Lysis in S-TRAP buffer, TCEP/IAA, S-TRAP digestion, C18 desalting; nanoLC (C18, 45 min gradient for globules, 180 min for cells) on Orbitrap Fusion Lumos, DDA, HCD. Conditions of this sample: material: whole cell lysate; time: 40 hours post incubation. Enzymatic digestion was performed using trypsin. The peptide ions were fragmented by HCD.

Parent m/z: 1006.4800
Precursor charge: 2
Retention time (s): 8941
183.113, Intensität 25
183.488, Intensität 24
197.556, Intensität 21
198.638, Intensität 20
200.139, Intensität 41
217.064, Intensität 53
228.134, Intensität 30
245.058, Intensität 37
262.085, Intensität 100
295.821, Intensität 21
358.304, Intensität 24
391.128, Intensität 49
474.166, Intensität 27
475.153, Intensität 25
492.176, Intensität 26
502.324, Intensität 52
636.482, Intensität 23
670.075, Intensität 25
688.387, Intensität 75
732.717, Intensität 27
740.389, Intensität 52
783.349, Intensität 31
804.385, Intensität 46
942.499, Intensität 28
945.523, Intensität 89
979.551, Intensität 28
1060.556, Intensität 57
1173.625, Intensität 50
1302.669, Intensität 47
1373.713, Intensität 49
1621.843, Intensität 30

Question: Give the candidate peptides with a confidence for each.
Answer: M[Oxidation]NETFAELDGTVGEELLK, 99%

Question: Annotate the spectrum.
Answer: 502.32 -> y4+; 688.39 -> y6+ +GE; 945.52 -> y9+ +GTV; 1060.56 -> y10+ +D; 1173.63 -> y11+ +L; 1302.67 -> y12+ +E; 1373.71 -> y13+ +A; 1621.84 -> y15+ +TF; 262.09 -> b2+ +M[Oxidation]N; 391.13 -> b3+ +E; 492.18 -> b4+ +T; 245.06 -> b2-NH3+; 474.17 -> b4-H2O+; 475.15 -> b4-NH3+

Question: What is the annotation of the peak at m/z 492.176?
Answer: The ion at m/z 492.176 is b4+, corresponding to the first 4 residues (MNET), charge 1+.

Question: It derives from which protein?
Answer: Phosphoribosylformylglycinamidine cyclo-ligase (purM, Q8KG74), residues 200 to 217.